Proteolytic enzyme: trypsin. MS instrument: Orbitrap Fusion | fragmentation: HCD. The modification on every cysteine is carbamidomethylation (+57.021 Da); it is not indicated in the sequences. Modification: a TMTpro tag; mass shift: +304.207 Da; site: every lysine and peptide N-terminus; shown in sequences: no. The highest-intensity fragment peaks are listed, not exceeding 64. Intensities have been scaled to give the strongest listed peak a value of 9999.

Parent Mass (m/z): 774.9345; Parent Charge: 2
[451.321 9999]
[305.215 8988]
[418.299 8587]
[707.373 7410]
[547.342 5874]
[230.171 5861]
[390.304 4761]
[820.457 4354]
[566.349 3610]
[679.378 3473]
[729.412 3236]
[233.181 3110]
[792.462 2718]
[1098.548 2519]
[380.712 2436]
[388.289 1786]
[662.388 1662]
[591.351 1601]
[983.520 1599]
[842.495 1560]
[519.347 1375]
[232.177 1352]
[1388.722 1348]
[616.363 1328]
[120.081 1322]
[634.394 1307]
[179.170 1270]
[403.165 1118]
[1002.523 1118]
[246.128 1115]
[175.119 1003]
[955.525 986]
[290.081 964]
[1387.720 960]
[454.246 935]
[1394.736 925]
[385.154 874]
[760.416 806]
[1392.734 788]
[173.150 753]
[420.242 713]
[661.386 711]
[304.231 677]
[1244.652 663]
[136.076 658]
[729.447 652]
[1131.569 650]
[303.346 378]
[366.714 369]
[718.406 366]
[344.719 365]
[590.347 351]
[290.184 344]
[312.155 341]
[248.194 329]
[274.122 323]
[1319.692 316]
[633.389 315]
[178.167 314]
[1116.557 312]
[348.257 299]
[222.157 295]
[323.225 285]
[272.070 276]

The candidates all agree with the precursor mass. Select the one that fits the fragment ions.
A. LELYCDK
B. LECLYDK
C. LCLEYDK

LECLYDK, option B.

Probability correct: 0.99
Fragment matches: y1+ at 451.321, intact tag at 305.215, b1+ at 418.299, b3+ at 707.373, b2+ at 547.342, a1+ at 390.304, b4+ at 820.457, y2+ at 566.349, a3+ at 679.378, y3+ at 729.412, a4+ at 792.462, b6+ at 1098.548, b5+ at 983.520, y4+ at 842.495, a2+ at 519.347, internal-ECL at 403.165, y5+ at 1002.523, internal-CL-CO at 246.128, a5+ at 955.525, internal-EC at 290.081, internal-ECL-H2O at 385.154, imm Y at 136.076, y6+ at 1131.569, internal-CL at 274.122, internal-EC-H2O at 272.070